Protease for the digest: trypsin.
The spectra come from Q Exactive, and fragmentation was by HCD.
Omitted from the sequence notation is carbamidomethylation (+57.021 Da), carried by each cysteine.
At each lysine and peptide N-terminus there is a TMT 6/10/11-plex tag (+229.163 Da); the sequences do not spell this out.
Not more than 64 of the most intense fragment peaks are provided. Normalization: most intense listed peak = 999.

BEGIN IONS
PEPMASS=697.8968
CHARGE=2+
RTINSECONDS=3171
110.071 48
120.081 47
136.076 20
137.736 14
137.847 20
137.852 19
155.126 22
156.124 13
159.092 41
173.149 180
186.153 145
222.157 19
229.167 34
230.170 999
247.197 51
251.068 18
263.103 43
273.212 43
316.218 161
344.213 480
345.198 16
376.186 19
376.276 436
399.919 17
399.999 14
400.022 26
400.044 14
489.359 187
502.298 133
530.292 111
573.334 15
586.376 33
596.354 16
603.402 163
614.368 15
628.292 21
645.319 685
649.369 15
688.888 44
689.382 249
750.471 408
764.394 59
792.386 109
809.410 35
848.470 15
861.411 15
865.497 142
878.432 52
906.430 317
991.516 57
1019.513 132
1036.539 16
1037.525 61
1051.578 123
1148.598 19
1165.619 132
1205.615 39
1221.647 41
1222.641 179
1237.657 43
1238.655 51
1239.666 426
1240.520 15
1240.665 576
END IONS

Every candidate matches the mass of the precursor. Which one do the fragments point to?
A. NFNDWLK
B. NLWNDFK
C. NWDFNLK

C - NWDFNLK. b and y ions with a match: 6 for A, 4 for B and 12 for C.

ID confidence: near certain
Fragment assignments:
ion	m/z
intact tag	230.170
b3	645.319
b1	344.213
y1	376.276
y4	750.471
b5	906.430
parent-NH3++	689.382
y2	489.359
y3	603.402
a1	316.218
y5	865.497
a2	502.298
b6	1019.513
y6	1051.578
b2	530.292
b4	792.386
a4	764.394
a6	991.516
a5	878.432
immonium F	120.081
parent-H2O++	688.888
int. DF	263.103
immonium W	159.092
y3-NH3	586.376
b3-NH3	628.292
y5-NH3	848.470